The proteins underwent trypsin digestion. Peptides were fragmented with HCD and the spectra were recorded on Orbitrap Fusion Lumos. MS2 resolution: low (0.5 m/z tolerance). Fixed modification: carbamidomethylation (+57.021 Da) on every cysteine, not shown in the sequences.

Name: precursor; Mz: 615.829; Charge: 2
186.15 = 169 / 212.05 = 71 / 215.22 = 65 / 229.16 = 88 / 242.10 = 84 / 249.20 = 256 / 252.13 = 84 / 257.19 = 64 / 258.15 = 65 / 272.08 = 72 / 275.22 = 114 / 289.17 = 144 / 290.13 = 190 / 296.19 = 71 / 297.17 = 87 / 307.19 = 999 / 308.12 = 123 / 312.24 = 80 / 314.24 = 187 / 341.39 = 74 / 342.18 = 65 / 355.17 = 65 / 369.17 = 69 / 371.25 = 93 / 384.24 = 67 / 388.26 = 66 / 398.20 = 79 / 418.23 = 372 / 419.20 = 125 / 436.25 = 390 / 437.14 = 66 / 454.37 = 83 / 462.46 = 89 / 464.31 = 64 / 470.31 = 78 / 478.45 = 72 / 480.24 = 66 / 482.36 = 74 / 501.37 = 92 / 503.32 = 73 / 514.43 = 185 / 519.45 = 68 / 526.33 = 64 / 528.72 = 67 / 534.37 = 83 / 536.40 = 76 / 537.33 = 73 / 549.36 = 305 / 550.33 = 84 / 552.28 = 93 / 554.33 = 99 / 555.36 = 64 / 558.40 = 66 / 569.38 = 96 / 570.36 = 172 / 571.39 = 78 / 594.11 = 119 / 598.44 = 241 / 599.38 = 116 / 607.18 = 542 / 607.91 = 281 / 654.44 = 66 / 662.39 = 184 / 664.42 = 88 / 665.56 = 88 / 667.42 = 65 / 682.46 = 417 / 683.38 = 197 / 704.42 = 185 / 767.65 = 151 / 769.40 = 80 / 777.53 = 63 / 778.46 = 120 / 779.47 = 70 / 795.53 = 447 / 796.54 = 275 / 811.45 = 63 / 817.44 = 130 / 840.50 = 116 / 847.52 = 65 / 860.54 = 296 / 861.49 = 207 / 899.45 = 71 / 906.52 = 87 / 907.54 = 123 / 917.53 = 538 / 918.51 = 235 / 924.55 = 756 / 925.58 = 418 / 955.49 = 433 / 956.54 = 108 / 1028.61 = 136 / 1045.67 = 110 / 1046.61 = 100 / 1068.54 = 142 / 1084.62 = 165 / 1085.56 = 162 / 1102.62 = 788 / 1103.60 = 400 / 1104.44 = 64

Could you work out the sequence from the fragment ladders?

Precursor (2+) at m/z 615.829: neutral mass 1229.643 Da.

y ladder from the C-terminus, baseline water + proton = 19.018:
y2 307.19: +288.17 = maybe C(+57.02) + K/Q; order not shown
y3 436.25: +129.06 = E
y4 549.36: +113.11 = L/I
y5 662.39: +113.03 = L/I
y7 860.54: +198.15 = maybe P + T, or V + V; order not shown
y8 917.53: +56.99 = G
y9 1045.67: +128.14 = K/Q
y10 1102.62: +56.95 = G
Spacing between the final y ion and MH+: 128.03 = K/Q

Series: b; read from: N-terminus; start: a proton (1.007):
b2 186.15: +185.14 = maybe A + N, or G + K/Q; order not shown
b3 314.24: +128.09 = K/Q
b4 371.25: +57.01 = G
b6 569.38: +198.13 = maybe P + T, or V + V; order not shown
b7 682.46: +113.08 = L/I
b8 795.53: +113.07 = L/I
b9 924.55: +129.02 = E
b10 1084.62: +160.07 = C(+57.02)
Step from the last b ion to MH+ less water: 128.02 = K/Q

So far the sequence reads (K/Q)G(K/Q)G<198.13>LLEC(K/Q), with masses in place of the unread parts. Each L may be isoleucine.

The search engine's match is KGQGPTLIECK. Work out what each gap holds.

The gap of 198.13 is PT, calculated 198.100.
The whole peptide comes to 1229.644 Da, against 1229.643 measured.

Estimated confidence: very high, 99%
Fragment ions: b2 (186.15) | y2-18 (289.17) | y2-17 (290.13) | b3-18 (296.19) | b3-17 (297.17) | y2 (307.19) | b3 (314.24) | b4 (371.25) | y3-18 (418.23) | y3 (436.25) | y3 13C (437.14) | y4 (549.36) | y4 13C (550.33) | b6-17 or y10^2 (552.28) | b6 (569.38) | p-18^2 (607.18) | a7 (654.44) | y5 (662.39) | b7-18 (664.42) | b7 (682.46) | b7 13C (683.38) | b8-18 (777.53) | b8-17 (778.46) | b8-17 13C (779.47) | b8 (795.53) | b8 13C (796.54) | y7 (860.54) | y7 13C (861.49) | y8-18 (899.45) | b9-18 (906.52) | b9-17 (907.54) | y8 (917.53) | y8 13C (918.51) | b9 (924.55) | b9 13C (925.58) | y9-17 (1028.61) | y9 (1045.67) | b10 (1084.62) | y10 (1102.62) | y10 13C (1103.60)